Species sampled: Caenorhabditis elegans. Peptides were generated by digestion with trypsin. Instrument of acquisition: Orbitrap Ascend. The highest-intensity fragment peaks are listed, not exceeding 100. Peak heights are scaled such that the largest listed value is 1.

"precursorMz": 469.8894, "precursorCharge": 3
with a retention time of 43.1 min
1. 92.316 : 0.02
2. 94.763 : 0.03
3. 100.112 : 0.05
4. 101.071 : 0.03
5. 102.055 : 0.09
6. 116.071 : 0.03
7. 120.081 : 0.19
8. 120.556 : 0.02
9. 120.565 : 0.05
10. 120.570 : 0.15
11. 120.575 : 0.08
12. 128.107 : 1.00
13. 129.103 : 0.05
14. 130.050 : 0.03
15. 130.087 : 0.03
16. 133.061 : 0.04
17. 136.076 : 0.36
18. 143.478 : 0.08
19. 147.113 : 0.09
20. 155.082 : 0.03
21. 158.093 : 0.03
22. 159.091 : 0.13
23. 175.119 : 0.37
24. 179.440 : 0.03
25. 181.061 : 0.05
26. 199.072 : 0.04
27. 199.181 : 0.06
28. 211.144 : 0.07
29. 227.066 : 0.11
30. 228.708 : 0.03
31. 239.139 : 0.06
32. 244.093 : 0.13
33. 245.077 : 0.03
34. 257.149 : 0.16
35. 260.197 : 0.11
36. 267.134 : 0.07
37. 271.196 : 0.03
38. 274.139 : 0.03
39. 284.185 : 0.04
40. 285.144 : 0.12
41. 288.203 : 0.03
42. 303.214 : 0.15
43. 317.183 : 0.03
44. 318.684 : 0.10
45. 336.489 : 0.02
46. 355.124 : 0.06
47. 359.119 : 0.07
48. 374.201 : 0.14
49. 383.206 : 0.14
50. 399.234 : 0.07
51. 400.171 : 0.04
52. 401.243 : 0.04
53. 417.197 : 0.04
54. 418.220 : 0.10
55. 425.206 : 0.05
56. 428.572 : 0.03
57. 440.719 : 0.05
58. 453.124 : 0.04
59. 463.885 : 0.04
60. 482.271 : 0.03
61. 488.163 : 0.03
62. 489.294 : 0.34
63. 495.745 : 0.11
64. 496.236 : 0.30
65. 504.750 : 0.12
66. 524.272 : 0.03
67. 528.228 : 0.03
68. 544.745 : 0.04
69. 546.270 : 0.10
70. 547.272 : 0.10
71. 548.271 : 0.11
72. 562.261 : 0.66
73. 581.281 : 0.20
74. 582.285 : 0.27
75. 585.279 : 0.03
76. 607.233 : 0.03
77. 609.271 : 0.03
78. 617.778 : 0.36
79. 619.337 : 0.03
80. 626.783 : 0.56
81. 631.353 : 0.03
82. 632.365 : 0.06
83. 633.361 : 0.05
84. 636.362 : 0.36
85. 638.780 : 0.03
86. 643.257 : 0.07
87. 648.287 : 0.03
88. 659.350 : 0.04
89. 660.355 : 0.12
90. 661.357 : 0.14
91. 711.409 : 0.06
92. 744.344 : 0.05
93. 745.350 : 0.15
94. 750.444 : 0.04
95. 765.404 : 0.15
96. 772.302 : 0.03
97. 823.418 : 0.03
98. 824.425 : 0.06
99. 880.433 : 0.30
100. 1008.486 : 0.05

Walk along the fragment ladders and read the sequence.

The precursor sits at m/z 469.8894 with charge 3+, so the neutral mass is 1406.646 Da.

y ladder from the C-terminus, baseline water + proton = 19.018:
y1 175.119: +156.101 = R
y2 303.214: +128.095 = K
y3 489.294: +186.080 = W
y4 636.362: +147.068 = F
y5 765.404: +129.042 = E
y6 880.433: +115.029 = D
y7 1008.486: +128.053 = Q
From the end of the y ladder to the whole peptide (MH+): 399.17 = residues left unassigned

b series, read from the N-terminus, beginning at a proton (1.007):
b2 285.144: +284.137 = possibly F + H
b3 400.171: +115.027 = D
b4 528.228: +128.057 = Q
b5 643.257: +115.029 = D
b6 772.302: +129.045 = E

These singly charged ions give only part of the sequence: <gap 284.137>DQDEFWKR.

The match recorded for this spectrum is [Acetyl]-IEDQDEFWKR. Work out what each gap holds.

284.137 = [Acetyl]-IE (calculated 284.137)
The whole peptide comes to 1406.647 Da, against 1406.646 measured.

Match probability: 85%
Peak identities: immonium Q (101.071), immonium E (102.055), immonium F (120.081), a1 (128.107), y1-NH3 (158.093), immonium W (159.091), y1 (175.119), internal-ED-H2O (227.066), internal-DQ (244.093), internal-ED (245.077), a2 (257.149), b2-H2O (267.134), b2 (285.144), y2 (303.214), y4(2+) (318.684), internal-DQD (359.119), y5-H2O(2+) (374.201), y5(2+) (383.206), b3 (400.171), y6(2+) (440.719), prec-H2O(3+) (463.885), internal-EDQD (488.163), y3 (489.294), y7-H2O(2+) (495.745), y7-NH3(2+) (496.236), y7(2+) (504.750), b4 (528.228), y8(2+) (562.261), y9-H2O(2+) (617.778), y4-NH3 (619.337), y9(2+) (626.783), y4 (636.362), b5 (643.257), y5 (765.404), b6 (772.302), y6 (880.433), y7 (1008.486)